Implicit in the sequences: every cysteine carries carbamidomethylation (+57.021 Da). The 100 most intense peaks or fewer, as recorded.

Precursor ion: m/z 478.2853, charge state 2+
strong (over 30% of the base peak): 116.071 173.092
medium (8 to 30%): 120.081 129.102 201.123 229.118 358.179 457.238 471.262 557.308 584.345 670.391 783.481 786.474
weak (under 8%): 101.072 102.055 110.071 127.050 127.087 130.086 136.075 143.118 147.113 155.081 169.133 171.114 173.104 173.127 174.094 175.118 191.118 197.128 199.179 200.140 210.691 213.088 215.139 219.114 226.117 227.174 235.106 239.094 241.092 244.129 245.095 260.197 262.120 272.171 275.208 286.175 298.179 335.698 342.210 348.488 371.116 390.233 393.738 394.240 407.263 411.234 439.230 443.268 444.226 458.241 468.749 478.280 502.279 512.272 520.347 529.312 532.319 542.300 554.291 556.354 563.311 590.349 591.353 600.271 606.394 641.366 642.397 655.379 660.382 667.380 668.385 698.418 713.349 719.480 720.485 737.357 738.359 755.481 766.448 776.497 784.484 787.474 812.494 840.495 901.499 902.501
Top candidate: KAPM[Oxidation]LLLGP
Confidence: very strong
Alternatives: none close
Modifications: oxidation on M4
Theoretical neutral mass: 954.5572 Da
Mass error: -1.2 ppm
Bond coverage: 6 of 8
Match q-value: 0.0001
Organism: Marchantia polymorpha
Order not shown by the fragments: K1-A2, P3-M4
Peak identities: 116.071 -> y1, 155.081 -> y2-H2O, 173.092 -> y2, 174.094 -> y2 iso1, 200.140 -> b2, 286.175 -> y3, 335.698 -> b6++, 358.179 -> internal PM[Oxidation]L, 444.226 -> b4, 471.262 -> internal PM[Oxidation]LL, 529.312 -> a5, 557.308 -> b5, 584.345 -> internal PM[Oxidation]LLL, 606.394 -> b6-CH4SO, 641.366 -> internal PM[Oxidation]LLLG, 642.397 -> a6, 670.391 -> b6, 719.480 -> b7-CH4SO, 720.485 -> b7-CH4SO iso1, 755.481 -> a7, 766.448 -> b7-NH3, 776.497 -> b8-CH4SO, 783.481 -> b7, 784.484 -> b7 iso1, 840.495 -> b8

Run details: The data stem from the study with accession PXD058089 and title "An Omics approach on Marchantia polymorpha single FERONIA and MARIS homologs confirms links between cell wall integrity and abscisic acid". Sample from Marchantia polymorpha. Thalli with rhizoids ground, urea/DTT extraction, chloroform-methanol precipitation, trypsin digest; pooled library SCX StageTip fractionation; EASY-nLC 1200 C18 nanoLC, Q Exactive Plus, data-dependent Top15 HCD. Sample conditions: run type: fraction series; material: thallus with rhizoids; pooled conditions: Tak-1, Tak-2, Mpfer-1, Mpmri-1; extract: strong cation exchange fractionation; fraction: SCX fraction 7. Proteins were proteolysed with trypsin. Data were collected with HCD fragmentation on Q Exactive Plus.